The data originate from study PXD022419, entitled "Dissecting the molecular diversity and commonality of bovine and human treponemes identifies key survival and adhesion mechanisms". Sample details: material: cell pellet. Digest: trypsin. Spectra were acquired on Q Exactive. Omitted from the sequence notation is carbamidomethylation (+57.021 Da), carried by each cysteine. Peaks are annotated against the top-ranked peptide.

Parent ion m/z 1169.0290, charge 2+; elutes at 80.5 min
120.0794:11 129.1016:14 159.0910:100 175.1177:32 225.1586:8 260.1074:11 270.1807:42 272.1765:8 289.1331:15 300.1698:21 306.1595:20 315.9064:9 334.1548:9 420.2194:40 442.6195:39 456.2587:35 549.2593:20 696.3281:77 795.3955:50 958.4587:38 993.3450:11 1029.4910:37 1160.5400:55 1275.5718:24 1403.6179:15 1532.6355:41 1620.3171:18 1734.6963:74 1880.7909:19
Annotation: immonium F (120.08), a2 (129.10), immonium W (159.09), y1 (175.12), b3 (270.18), int(IW-CO) (272.18), int(IW) (300.17), int(WF-CO) (306.16), int(WF) (334.15), y4 (420.22), b4 (456.26), y5 (549.26), y6 (696.33), y7 (795.40), y8 (958.46), y9 (1029.49), y10 (1160.54), y11 (1275.57), y12 (1403.62), y15 (1734.70)
Possible identities:
- GVIWFSDEQDMAYVFETSGR [high, 99%]
PTMs: none | Theoretical neutral mass: 2336.0419 Da | Precursor error: +0.6 ppm | Explained intensity: 81% | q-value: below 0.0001 | From protein: CobW C-terminal domain-containing protein (HMPREF9195_02029, A0AA87TE72) | Neutral mass: 2336.043 Da | Stretches of unproven order: G1-I3, S6-E8, T17-G19